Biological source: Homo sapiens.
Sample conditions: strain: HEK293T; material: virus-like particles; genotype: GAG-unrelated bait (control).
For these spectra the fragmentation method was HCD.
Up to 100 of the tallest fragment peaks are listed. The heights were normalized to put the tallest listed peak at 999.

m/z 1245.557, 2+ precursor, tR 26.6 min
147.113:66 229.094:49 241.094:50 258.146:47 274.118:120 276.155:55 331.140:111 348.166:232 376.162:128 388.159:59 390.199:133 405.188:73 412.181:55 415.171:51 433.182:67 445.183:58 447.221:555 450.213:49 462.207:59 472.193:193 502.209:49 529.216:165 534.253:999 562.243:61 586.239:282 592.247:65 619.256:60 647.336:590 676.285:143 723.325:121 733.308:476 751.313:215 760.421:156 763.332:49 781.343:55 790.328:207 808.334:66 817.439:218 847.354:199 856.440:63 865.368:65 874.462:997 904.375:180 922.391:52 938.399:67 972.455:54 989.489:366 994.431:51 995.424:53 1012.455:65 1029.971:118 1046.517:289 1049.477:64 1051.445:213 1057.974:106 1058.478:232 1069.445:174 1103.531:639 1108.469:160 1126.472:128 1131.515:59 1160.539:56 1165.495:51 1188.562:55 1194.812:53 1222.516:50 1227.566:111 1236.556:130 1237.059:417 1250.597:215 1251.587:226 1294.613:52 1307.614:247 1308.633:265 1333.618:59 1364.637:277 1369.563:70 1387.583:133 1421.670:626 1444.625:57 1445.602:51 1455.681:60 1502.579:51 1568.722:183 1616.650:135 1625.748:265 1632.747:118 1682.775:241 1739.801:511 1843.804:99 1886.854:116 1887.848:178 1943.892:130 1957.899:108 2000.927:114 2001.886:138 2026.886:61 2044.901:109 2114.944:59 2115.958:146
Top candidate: GGGGFGGGGFGGGFGGGFGGDGGLLSGNEK (high)
Modifications: none
Molecular formula: C108H152N32O37
Theoretical neutral mass: 2489.0996 Da
Backbone bonds with an ion: 26 of 29
From protein: Keratin, type I cytoskeletal 10 (KRT10, P13645)
Position in protein: 118-147
Precursor neutral mass: 2489.099 Da
Interpreted peaks:
- 147.11: y1
- 276.16: y2
- 390.20: y3
- 447.22: y4
- 534.25: y5
- 647.34: y6
- 760.42: y7
- 817.44: y8
- 874.46: y9
- 989.49: y10
- 1046.52: y11
- 1103.53: y12
- 1250.60: y13
- 1307.61: y14
- 1364.64: y15
- 1421.67: y16
- 1568.72: y17
- 1625.75: y18
- 1682.78: y19
- 1739.80: y20
- 1886.85: y21
- 1943.89: y22
- 972.46: y22(2+)
- 2000.93: y23
- 2114.94: y25
- 1057.97: y25(2+)
- 1131.52: y26(2+)
- 229.09: b4
- 376.16: b5
- 433.18: b6
- 751.31: b10
- 808.33: b11
- 865.37: b12
- 922.39: b13
- 1069.45: b14
- 1126.47: b15
- 1387.58: b18
- 1444.63: b19
- 1616.65: b21
- 1843.80: b24
- 258.15: y2-H2O
- 856.44: y9-H2O
- 1049.48: y25-NH3(2+)
- 415.17: b6-H2O
- 472.19: b7-H2O
- 529.22: b8-H2O
- 586.24: b9-H2O
- 733.31: b10-H2O
- 790.33: b11-H2O
- 847.35: b12-H2O
- 904.38: b13-H2O
- 1051.45: b14-H2O
- 1108.47: b15-H2O
- 1165.50: b16-H2O
- 1222.52: b17-H2O
- 1369.56: b18-H2O
- 348.17: a5
- 405.19: a6
- 723.33: a10
- 1236.56: p-H2O(2+)
- 1237.06: p-NH3(2+)
- 1058.48: y25(2+) iso1
- 1887.85: y21 iso1
- 2115.96: y25 iso1